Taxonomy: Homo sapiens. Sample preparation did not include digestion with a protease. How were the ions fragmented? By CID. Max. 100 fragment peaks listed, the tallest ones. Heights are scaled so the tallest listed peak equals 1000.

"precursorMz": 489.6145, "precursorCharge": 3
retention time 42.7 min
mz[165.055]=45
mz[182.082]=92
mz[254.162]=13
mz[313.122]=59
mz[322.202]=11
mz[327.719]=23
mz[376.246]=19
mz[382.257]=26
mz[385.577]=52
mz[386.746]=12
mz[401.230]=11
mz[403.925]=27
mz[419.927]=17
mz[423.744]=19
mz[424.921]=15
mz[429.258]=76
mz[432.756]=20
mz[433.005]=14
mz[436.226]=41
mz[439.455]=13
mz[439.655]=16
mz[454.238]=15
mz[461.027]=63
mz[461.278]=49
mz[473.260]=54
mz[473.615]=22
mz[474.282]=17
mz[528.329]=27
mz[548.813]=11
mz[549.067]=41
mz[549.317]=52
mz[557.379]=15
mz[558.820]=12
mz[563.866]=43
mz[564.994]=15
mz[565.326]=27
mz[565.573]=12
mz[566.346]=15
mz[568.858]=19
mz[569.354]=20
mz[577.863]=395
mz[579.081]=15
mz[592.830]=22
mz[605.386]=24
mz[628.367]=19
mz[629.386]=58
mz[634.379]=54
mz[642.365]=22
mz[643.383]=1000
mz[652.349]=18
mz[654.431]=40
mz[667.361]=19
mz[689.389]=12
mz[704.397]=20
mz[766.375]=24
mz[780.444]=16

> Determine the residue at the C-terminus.
Y, tyrosine.

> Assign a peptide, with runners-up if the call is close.
RPKTGFIRVVMY - confident, 99%

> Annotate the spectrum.
y1+	182.082
b2+	254.162
y2+	313.122
b3+	382.257
int. GFIR	474.282
b9++	528.329
b10-H2O++	568.858
b10-NH3++	569.354
b10++	577.863
b11-H2O++	634.379
b11++	643.383
y5+	667.361
y6+	780.444

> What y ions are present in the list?
y1, y2, y5 and y6.

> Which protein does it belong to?
Thrombospondin-1 (THBS1, P07996), residues 1115 to 1126.

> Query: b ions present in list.
b2, b3, b9, b10 and b11.

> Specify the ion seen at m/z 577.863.
The signal at m/z 577.863 corresponds to b10++, namely the first 10 residues (RPKTGFIRVV), charge 2+.